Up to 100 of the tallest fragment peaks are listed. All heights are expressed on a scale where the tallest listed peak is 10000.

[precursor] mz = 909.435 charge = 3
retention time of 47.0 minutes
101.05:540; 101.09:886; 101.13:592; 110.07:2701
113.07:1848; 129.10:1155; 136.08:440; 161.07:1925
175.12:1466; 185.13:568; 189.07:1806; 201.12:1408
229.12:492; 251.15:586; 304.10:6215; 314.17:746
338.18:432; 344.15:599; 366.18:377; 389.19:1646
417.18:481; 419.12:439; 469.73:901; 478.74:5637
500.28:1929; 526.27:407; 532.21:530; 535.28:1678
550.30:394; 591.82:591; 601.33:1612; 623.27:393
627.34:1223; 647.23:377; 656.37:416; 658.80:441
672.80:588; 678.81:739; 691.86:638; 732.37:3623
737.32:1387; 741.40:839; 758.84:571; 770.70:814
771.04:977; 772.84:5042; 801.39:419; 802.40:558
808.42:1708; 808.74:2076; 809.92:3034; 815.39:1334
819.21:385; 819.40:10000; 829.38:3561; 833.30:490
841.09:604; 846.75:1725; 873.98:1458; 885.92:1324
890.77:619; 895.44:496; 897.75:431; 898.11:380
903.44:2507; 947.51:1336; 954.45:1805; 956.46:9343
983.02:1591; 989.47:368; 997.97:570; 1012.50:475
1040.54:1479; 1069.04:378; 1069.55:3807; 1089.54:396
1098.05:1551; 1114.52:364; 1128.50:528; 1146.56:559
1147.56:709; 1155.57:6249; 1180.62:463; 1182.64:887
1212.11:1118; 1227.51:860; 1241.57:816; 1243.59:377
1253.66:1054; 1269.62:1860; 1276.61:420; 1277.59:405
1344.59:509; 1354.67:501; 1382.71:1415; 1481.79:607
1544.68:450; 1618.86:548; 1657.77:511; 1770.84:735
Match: GMDIDDDAFKHVEAIIHSMTPVER
How sure: 99%
Runners-up: none found
Modifications: none; Theoretical neutral mass: 2725.2840 Da; Matched intensity: 83%; Source protein: Signal recognition particle protein (ffh, F0RF31); Residues: 361-384; Organism: Cellulophaga lytica; Stretches of unproven order: G1-M2, P21-E23
Labelled peaks:
  819.40 y7
  956.46 y8
  1155.57 y20^2
  304.10 b3
  478.74 y8^2
  772.84 b14^2
  1069.55 y9
  732.37 y6
  829.38 b15^2
  809.92 y14^2
  110.07 H immonium
  903.44 precursor-H2O^3
  500.28 y4
  161.07 a2
  1269.62 y22^2
  189.07 b2
  954.45 b17^2
  846.75 y22^3
  535.28 y9^2
  389.19 a4
  601.33 y5
  983.02 y17^2
  1098.05 y19^2
  1040.54 y18^2
  175.12 y1
  873.98 y15^2
  1382.71 y12
  201.12 internal-DI-CO
  737.32 b13^2
  947.51 y16^2
  885.92 b16^2
  627.34 y11^2
  1212.11 y21^2
  1253.66 y11
  469.73 y8-H2O^2
  1182.64 y10
  1227.51 b11-H2O
  741.40 y13^2
  314.17 internal-EAI
  1770.84 b16
  691.86 y12^2
  1481.79 y13
  344.15 internal-DID
  591.82 y10^2
  672.80 b12^2
  251.15 internal-IH
  997.97 b18^2
  185.13 internal-AI
  1146.56 y20-H2O^2
  1618.86 y14
  532.21 b5
  1657.77 b15
  1344.59 b12
  229.12 internal-DI
  833.30 b8
  417.18 b4
  1544.68 b14
  338.18 internal-IHS
  1276.61 b23^2
  801.39 y7-H2O
  526.27 y9-H2O^2
  1089.54 y19-NH3^2
  623.27 b11^2
  366.18 internal-HVE
  647.23 b6
  989.47 b18-NH3^2

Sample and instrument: Species in the dataset: Cellulophaga lytica and Pseudosulfitobacter pseudonitzschiae. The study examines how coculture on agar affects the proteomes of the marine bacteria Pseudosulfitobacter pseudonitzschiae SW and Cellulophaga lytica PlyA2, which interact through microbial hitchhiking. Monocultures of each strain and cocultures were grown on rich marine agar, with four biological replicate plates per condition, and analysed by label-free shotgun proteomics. The sample: material: cells from agar colonies; medium: RMAR agar (1.2% agar). Protein cleavage by trypsin. Measured on Orbitrap Exploris 480 (HCD).